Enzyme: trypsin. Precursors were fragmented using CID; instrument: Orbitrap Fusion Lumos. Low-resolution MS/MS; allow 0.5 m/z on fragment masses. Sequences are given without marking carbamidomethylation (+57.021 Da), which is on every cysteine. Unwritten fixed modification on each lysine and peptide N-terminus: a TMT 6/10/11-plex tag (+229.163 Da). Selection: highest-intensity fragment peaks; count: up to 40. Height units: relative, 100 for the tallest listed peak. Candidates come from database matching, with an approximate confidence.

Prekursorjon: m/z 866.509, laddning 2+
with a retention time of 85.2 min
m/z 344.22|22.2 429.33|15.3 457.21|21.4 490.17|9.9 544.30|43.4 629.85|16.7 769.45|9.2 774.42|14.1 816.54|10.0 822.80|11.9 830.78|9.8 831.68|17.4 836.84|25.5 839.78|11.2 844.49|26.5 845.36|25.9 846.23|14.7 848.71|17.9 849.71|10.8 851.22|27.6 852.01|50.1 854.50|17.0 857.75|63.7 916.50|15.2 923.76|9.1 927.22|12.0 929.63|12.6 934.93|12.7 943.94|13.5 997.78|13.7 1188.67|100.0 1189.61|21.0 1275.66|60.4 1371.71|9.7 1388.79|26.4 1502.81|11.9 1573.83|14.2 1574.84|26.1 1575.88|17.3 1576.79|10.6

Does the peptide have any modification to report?
No, nothing to report.

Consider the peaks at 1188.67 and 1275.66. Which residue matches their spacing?
The gap is 86.99, which matches serine (S), residue mass 87.03.

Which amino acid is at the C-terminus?
R = arginine.

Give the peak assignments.
  344.22 b_1
  429.33 a_2
  457.21 b_2
  544.30 b_3
  769.45 b_5
  816.54 y_7
  857.75 prec-H2O 2+
  916.50 b_6
  1188.67 y_10
  1189.61 y_10 13C
  1275.66 y_11
  1371.71 b_10 or y_12-NH3
  1388.79 y_12

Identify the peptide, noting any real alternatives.
NLSPQFTQLLVSR
Conf.: very strong, 99%

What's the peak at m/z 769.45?
The signal at m/z 769.45 is annotated b_5: the first 5 residues (NLSPQ), charge 1+.